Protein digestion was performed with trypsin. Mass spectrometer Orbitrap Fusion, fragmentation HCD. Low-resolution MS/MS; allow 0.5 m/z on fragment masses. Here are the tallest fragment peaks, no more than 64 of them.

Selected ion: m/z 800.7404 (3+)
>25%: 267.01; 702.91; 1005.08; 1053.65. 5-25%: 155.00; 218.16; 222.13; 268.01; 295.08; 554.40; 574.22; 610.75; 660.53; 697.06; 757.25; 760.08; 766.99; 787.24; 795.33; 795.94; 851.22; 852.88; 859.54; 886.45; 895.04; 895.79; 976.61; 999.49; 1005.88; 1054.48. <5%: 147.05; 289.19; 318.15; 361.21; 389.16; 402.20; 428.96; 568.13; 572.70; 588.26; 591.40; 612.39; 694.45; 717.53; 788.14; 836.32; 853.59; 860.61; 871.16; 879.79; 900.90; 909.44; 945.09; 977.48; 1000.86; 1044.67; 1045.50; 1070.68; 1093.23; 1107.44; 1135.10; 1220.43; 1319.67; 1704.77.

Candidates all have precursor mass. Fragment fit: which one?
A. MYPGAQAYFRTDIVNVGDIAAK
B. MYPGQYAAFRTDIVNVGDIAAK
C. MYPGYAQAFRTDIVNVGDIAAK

C, which is MYPGYAQAFRTDIVNVGDIAAK. Per candidate, the matched b and y ions number 14 for A, 15 for B and 18 for C.

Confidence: 0.99
Assignments:
147.05	y1
218.16	y2
289.19	y3
402.20	y4
574.22	y6
787.24	y8
886.45	y9
999.49	y10
760.08	y14^2
795.33	y15^2
859.54	y16^2
895.04	y17^2
976.61	y18^2
1005.08	y19^2
1053.65	y20^2
702.91	y20^3
1135.10	y21^2
757.25	y21^3
295.08	b2
612.39	b5
1044.67	y20-H2O^2
267.01	a2
697.06	y20-H2O^3 or y20-NH3^3
788.14	y8 iso1